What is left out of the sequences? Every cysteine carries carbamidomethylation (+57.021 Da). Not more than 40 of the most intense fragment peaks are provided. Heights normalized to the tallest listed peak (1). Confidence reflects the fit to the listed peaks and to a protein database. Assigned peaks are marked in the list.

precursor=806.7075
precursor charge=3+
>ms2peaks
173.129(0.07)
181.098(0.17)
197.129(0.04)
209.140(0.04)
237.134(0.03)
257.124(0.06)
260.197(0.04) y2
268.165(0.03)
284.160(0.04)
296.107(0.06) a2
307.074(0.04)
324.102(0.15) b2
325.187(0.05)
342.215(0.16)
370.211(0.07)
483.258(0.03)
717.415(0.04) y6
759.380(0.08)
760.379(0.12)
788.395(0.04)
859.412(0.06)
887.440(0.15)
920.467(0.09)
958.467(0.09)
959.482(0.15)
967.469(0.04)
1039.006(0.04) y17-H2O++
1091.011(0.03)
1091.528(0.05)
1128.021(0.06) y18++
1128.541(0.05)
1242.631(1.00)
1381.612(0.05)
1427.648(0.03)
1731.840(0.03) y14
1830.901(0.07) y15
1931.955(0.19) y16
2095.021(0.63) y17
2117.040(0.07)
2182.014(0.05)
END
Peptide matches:
1) YCYTVNREEEDEIQTEVLK - 0.90
Modified residues: only the fixed ones
Molecular formula: C103H160N26O39S
Calculated mass: 2417.1057 Da
Bond coverage: 7 of 18
From protein: Drebrin-like protein A isoform X1 (si:dkey-40c11.2, F1QWF1)
Protein positions: 661-679
Protein's organism: Danio rerio

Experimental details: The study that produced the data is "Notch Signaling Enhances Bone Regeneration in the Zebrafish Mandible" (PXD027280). Source organism: Danio rerio. Recorded for this sample: material: regenerating mandible tissue. Digestion: trypsin. The instrument in this experiment was Q Exactive HF. Note that fragments of known charge are reported as if singly charged.